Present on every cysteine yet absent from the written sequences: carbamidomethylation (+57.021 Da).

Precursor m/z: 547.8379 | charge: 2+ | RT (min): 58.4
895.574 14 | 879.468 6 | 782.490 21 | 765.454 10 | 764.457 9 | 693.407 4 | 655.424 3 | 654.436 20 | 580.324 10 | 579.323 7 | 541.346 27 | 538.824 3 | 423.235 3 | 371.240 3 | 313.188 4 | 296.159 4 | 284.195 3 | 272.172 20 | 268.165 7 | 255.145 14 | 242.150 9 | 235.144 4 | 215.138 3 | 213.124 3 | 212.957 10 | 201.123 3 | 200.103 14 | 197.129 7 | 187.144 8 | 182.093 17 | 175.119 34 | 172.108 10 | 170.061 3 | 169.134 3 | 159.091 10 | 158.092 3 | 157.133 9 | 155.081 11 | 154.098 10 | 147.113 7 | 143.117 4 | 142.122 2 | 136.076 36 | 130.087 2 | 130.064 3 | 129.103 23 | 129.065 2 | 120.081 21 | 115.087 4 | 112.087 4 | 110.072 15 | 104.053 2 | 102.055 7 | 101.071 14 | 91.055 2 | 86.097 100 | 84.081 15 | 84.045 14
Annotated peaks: 84.045 Imm-Q-NH3; 86.097 Imm-L/I; 101.071 a1; 112.087 Imm-R-NH3; 158.092 y1-NH3; 169.134 int VP-CO; 172.108 a2; 175.119 y1; 182.093 b2-H2O; 197.129 int VP; 200.103 b2; 242.150 int IQ; 255.145 y2-NH3; 272.172 y2; 284.195 int LGL; 296.159 b3-NH3; 313.188 b3; 371.240 y3; 423.235 b4-H2O; 541.346 y5; 654.436 y6; 782.490 y7; 895.574 y8
Proposed peptide: QAIQLGLVPR
Match probability: 99%
Mods: none; Calculated monoisotopic mass: 1093.6608 Da; Precursor error: +0.4 ppm; Intensity explained: 56%; Backbone bonds with an ion: 7 of 9; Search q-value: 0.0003

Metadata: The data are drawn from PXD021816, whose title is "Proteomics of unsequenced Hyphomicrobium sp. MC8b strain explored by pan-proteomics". The biological material was derived from Hyphomicrobium sp. MC8b. Experimental condition: strain: MC8b; material: cells; medium: mineral minimal medium; time: exponential phase; genome: PRJEB40967. Digestion: trypsin. The instrument used was Q Exactive HF.